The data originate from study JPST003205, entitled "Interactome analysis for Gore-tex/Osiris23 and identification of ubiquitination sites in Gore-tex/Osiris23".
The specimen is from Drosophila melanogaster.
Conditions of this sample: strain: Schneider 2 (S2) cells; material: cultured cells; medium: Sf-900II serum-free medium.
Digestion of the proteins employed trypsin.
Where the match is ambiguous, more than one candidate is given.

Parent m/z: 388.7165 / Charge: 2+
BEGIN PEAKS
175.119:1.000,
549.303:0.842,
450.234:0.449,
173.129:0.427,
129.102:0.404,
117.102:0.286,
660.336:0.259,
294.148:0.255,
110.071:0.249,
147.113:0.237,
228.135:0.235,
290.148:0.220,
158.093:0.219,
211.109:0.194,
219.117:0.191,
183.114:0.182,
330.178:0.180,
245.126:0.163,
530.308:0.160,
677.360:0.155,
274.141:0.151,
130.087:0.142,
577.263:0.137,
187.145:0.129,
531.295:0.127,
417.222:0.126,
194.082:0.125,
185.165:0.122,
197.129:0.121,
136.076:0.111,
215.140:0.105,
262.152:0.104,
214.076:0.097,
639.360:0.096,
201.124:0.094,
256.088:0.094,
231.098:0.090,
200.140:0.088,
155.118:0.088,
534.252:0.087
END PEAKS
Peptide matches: {"VQVSTSR": "99%"}
PTMs: none | Chemical formula: C31H57N11O12 | Theoretical neutral mass: 775.4188 Da | Explained intensity: 47% | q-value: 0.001 | From protein: RNA-binding protein lark (lark, Q94901) | Position in protein: 151-157 | Organism: Drosophila melanogaster | Observed mass: 775.418 Da
Annotation:
BEGIN PEAKS
175.119:1.000 "y1",
549.303:0.842 "y5",
450.234:0.449 "y4",
173.129:0.427 "?",
129.102:0.404 "?",
117.102:0.286 "?",
660.336:0.259 "y6-NH3",
294.148:0.255 "?",
110.071:0.249 "?",
147.113:0.237 "?",
228.135:0.235 "b2",
290.148:0.220 "?",
158.093:0.219 "y1-NH3",
211.109:0.194 "b2-NH3",
219.117:0.191 "?",
183.114:0.182 "?",
330.178:0.180 "y6-H2O 2+",
245.126:0.163 "y2-NH3",
530.308:0.160 "?",
677.360:0.155 "y6",
274.141:0.151 "?",
130.087:0.142 "?",
577.263:0.137 "?",
187.145:0.129 "?",
531.295:0.127 "y5-H2O",
417.222:0.126 "?",
194.082:0.125 "?",
185.165:0.122 "?",
197.129:0.121 "?",
136.076:0.111 "?",
215.140:0.105 "?",
262.152:0.104 "y2",
214.076:0.097 "?",
639.360:0.096 "?",
201.124:0.094 "?",
256.088:0.094 "?",
231.098:0.090 "?",
200.140:0.088 "a2",
155.118:0.088 "?",
534.252:0.087 "?"
END PEAKS